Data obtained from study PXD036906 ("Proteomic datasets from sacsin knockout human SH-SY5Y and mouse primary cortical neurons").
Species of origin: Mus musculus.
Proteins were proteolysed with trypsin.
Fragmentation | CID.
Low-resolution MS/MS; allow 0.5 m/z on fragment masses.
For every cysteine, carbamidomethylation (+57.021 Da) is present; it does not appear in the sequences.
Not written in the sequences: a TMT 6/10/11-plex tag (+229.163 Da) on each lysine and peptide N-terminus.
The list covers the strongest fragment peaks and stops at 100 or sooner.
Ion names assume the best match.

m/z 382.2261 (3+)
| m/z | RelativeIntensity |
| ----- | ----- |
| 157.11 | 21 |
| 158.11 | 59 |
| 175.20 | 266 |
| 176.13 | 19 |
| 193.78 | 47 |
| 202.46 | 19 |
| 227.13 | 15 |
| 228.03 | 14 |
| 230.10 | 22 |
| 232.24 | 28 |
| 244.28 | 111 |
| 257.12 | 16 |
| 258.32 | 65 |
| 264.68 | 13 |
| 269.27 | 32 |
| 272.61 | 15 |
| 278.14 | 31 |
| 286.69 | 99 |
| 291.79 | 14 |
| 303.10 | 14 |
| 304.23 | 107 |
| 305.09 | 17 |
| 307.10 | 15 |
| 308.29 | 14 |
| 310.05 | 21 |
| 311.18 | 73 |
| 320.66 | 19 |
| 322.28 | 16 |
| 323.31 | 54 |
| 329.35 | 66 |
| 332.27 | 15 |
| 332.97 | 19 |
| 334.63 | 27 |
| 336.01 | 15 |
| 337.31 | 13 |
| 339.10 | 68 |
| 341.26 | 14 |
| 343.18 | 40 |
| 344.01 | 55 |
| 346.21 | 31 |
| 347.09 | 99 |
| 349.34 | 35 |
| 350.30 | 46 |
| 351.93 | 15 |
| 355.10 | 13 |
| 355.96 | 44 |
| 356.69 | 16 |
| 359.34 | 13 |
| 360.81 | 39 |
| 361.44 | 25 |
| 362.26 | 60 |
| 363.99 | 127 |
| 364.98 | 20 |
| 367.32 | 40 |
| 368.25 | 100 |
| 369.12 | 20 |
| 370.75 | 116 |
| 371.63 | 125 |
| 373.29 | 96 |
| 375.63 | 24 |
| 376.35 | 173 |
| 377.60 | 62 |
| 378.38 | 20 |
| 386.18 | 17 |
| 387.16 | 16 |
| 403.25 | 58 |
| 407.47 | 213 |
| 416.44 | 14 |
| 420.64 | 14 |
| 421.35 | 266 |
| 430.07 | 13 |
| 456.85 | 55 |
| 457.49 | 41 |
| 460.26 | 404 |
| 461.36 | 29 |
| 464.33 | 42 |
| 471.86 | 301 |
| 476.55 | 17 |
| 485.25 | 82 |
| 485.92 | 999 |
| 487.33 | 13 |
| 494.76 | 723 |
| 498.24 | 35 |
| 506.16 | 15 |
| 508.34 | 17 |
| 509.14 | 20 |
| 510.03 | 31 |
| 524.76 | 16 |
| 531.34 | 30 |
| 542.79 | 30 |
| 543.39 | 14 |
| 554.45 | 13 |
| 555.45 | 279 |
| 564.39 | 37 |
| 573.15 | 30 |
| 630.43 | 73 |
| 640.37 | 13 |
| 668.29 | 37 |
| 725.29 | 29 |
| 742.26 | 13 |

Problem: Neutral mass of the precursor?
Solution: Take the m/z, subtract 1.00728, multiply what remains by 3, and you get 1143.656 Da.

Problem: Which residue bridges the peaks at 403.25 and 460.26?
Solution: The distance between the peaks is 57.01, which fits the residue mass of glycine (G), 57.02.

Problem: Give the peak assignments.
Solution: {"y1": 175.20, "y2": 304.23, "y3": 403.25, "y4": 460.26, "y6": 630.43, "b3²⁺": 286.69, "b6²⁺": 421.35, "b7²⁺": 485.92, "b3-NH3 or y5-H2O": 555.45, "prec-H2O³⁺": 376.35, "y4 M+1": 461.36}

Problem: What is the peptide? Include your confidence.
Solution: REGLGVER, very high

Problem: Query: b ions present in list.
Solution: b3, b6 and b7.

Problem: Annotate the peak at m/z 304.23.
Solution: The peak at m/z 304.23 comes from y2, that is, the last 2 residues (ER), charge 1+.